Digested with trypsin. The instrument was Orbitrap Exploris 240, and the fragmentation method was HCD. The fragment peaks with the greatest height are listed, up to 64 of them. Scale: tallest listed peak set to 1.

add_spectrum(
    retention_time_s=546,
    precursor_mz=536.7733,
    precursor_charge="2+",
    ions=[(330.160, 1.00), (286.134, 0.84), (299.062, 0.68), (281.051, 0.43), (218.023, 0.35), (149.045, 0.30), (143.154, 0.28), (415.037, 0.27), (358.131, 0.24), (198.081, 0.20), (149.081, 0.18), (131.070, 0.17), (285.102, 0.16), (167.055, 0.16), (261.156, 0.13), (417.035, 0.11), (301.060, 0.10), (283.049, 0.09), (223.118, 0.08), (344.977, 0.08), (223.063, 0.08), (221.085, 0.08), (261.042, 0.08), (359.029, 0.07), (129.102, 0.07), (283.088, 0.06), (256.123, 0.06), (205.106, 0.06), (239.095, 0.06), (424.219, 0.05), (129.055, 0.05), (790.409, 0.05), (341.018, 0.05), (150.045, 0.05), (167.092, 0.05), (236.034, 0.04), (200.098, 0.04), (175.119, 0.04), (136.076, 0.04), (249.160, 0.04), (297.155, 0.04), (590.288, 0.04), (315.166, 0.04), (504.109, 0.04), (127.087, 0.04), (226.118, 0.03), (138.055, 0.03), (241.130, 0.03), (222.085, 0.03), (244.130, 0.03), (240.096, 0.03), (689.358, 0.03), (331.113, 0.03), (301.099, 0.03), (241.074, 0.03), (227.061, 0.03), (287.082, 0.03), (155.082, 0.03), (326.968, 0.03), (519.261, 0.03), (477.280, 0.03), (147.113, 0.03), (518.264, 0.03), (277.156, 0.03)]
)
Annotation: 175.119 -> y1+ +R, 590.288 -> y5+, 689.358 -> y6+ +V, 790.409 -> y7+ +T, 155.082 -> b2+ +GP, 127.087 -> a2+
Candidates:
#1 GPQTVNEATR [90%]
PTMs: none; Formula: C43H73N15O17; Monoisotopic mass: 1071.5309 Da; Precursor mass error: +1.1 ppm; Explained intensity: 3%; Bonds covered: 5 of 9; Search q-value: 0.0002; Order not shown by the fragments: G1-P2, N6-T9